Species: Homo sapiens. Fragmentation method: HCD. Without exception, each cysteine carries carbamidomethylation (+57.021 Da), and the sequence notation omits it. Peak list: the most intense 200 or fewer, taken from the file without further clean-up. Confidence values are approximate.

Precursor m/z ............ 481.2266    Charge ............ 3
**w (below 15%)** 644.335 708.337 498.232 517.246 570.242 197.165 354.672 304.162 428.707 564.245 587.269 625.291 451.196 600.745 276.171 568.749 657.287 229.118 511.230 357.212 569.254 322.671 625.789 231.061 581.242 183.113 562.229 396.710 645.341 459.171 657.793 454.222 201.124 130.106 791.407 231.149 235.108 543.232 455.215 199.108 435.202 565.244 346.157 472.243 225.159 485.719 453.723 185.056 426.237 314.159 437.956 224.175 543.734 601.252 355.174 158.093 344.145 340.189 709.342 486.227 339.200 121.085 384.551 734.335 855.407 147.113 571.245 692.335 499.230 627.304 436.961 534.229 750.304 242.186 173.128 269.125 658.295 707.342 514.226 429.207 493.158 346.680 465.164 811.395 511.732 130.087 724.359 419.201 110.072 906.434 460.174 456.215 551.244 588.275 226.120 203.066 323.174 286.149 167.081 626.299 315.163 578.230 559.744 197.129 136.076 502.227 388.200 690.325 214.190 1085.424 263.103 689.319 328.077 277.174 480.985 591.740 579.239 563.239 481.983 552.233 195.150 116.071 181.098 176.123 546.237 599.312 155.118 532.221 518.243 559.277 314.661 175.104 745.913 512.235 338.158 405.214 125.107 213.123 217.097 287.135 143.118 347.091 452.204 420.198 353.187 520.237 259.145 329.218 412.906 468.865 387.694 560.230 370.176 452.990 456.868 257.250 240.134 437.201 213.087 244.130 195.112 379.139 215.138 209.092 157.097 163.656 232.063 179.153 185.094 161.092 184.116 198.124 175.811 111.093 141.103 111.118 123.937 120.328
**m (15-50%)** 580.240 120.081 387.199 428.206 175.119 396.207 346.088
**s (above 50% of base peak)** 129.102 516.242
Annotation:
m/z 175.119: y1
m/z 304.162: y2
m/z 451.196: y3
m/z 580.240: y4
m/z 708.337: y5
m/z 354.672: y5(2+)
m/z 855.407: y6
m/z 428.206: y6(2+)
m/z 485.719: y7(2+)
m/z 543.232: y8(2+)
m/z 600.745: y9(2+)
m/z 657.287: y10(2+)
m/z 242.186: b2
m/z 357.212: b3
m/z 472.243: b4
m/z 587.269: b5
m/z 734.335: b6
m/z 158.093: y1-NH3
m/z 286.149: y2-H2O
m/z 287.135: y2-NH3
m/z 387.199: y3-CH4SO
m/z 217.097: y3-H2O(2+)
m/z 516.242: y4-CH4SO
m/z 562.229: y4-H2O
m/z 644.335: y5-CH4SO
m/z 690.325: y5-H2O
m/z 322.671: y5-CH4SO(2+)
m/z 346.157: y5-NH3(2+)
m/z 791.407: y6-CH4SO
m/z 396.207: y6-CH4SO(2+)
m/z 419.201: y6-H2O(2+)
m/z 906.434: y7-CH4SO
m/z 453.723: y7-CH4SO(2+)
m/z 511.230: y8-CH4SO(2+)
m/z 534.229: y8-H2O(2+)
m/z 568.749: y9-CH4SO(2+)
m/z 591.740: y9-H2O(2+)
m/z 625.291: y10-CH4SO(2+)
m/z 224.175: b2-H2O
m/z 225.159: b2-NH3
m/z 339.200: b3-H2O
m/z 340.189: b3-NH3
m/z 455.215: b4-NH3
m/z 570.242: b5-NH3
m/z 214.190: a2
m/z 329.218: a3
m/z 344.145: internal LDD
m/z 346.088: internal DDD
m/z 405.214: internal FKE
m/z 459.171: internal LDDD
m/z 493.158: internal DDDF
m/z 520.237: internal DFKE
m/z 120.081: Imm-F
m/z 121.085: Imm-F 13C
m/z 176.123: y1 13C
m/z 323.174: y5-CH4SO(2+) 13C
m/z 347.091: internal DDD 13C
m/z 355.174: y5(2+) 13C
m/z 388.200: y3-CH4SO 13C
m/z 396.710: y6-CH4SO(2+) 13C
m/z 428.707: y6(2+) 13C
m/z 429.207: y6(2+) 13C2
m/z 452.204: y3 13C
m/z 456.215: b4-NH3 13C
m/z 460.174: internal LDDD 13C
m/z 511.732: y8-CH4SO(2+) 13C
m/z 512.235: y8-CH4SO(2+) 13C2
m/z 517.246: y4-CH4SO 13C
m/z 543.734: y8(2+) 13C
m/z 569.254: y9-CH4SO(2+) 13C
m/z 571.245: b5-NH3 13C
m/z 581.242: y4 13C
m/z 588.275: b5 13C
m/z 601.252: y9(2+) 13C
m/z 625.789: y10-CH4SO(2+) 13C
m/z 645.341: y5-CH4SO 13C
m/z 657.793: y10(2+) 13C
m/z 658.295: y10(2+) 13C2
m/z 709.342: y5 13C
Matches:
1. KLDDDFKEM(+15.99)ER (prob. 99%)
Theoretical neutral mass: 1440.6555 Da | Error: +1.7 ppm | Matched intensity: 63% | Protein: Endophilin-A1 (SH3GL2, Q99962) | Measured neutral mass: 1440.658 Da